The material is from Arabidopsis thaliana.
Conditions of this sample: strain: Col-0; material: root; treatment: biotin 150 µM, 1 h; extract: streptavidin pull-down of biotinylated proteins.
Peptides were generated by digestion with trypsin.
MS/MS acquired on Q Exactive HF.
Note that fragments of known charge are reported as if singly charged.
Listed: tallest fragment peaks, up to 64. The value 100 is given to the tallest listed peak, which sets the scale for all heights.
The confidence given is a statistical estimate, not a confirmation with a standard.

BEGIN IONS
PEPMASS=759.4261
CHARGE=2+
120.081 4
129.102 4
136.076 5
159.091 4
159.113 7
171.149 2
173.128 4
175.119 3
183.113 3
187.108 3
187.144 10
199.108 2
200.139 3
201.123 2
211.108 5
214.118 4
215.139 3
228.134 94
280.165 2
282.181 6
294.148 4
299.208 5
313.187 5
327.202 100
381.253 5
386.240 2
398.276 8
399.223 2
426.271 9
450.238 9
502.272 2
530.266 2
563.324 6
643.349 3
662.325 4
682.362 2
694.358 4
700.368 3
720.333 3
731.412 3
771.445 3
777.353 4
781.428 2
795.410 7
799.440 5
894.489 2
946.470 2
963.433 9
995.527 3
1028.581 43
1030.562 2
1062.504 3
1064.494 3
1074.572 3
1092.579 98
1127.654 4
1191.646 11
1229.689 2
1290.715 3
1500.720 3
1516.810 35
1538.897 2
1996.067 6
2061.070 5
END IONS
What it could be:
1. LNVVPTVTMLGVM[Oxidation]K, confident, 99%
Modified residues: oxidation on M13
Precursor mass error: +1.3 ppm
Matched intensity: 74%
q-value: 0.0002
Protein match: V-type proton ATPase subunit D (VHA-D, Q9XGM1)
Protein's organism: Arabidopsis thaliana
Measured neutral mass: 1516.838 Da
Stretches of unproven order: L1-N2, T6-V7, G11-V12, M13-K14
Interpreted peaks:
294.148 y2
450.238 y4
563.324 y5
694.358 y6
795.410 y7
995.527 y9
1092.579 y10
1191.646 y11
1290.715 y12
228.134 b2
327.202 b3
426.271 b4
129.102 y1-H2O
386.240 y4-CH4SO
731.412 y7-CH4SO
1028.581 y10-CH4SO
1074.572 y10-H2O
1127.654 y11-CH4SO
211.108 b2-NH3
200.139 a2
299.208 a3
398.276 a4
173.128 internal TV-CO
183.113 internal TV-H2O
199.108 internal PT
201.123 internal TV
214.118 internal NV
313.187 internal NVV
399.223 internal PTVT
530.266 internal PTVTM
643.349 internal PTVTML